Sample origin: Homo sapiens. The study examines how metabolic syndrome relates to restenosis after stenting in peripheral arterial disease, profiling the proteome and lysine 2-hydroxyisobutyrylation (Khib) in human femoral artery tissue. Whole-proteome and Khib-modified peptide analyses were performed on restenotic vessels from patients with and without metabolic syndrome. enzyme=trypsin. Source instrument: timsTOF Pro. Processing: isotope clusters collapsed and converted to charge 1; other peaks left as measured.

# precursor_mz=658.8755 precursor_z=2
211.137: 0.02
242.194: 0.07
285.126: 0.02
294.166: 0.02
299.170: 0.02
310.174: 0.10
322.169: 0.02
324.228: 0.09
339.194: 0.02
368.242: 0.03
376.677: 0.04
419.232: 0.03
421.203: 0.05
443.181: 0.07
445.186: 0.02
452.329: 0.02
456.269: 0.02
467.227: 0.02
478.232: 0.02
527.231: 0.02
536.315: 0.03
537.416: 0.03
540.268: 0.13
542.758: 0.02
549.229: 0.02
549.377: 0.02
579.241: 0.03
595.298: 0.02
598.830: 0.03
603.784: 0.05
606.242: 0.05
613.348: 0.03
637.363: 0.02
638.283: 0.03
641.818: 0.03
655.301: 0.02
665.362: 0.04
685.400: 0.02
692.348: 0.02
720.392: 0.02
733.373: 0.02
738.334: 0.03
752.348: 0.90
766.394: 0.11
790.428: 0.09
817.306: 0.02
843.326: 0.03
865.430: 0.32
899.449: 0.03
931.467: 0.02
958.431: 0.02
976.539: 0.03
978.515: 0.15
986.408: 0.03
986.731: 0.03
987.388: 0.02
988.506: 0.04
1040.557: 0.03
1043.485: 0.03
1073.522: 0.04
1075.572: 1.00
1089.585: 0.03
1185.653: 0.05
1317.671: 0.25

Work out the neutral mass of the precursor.
Applying (m/z − 1.00728) × 2 yields 1315.736 Da.

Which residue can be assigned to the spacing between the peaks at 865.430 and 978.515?
Here the gap is 113.085, a match for leucine or isoleucine (L/I) with its residue mass of 113.084.

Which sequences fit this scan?
* LKPLLPDTEYK | 0.99

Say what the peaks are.
310.17 y2, 540.27 y4, 655.30 y5, 752.35 y6, 376.68 y6++, 865.43 y7, 978.52 y8, 1075.57 y9, 452.33 b4, 1185.65 y10-H2O, 324.23 PLL internal, 443.18 PDTE internal, 606.24 PDTEY internal

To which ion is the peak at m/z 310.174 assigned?
mz=310.174; ion=y2; description=the last 2 residues (YK), charge 1+

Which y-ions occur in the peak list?
y2, y4, y5, y6, y7, y8 and y9.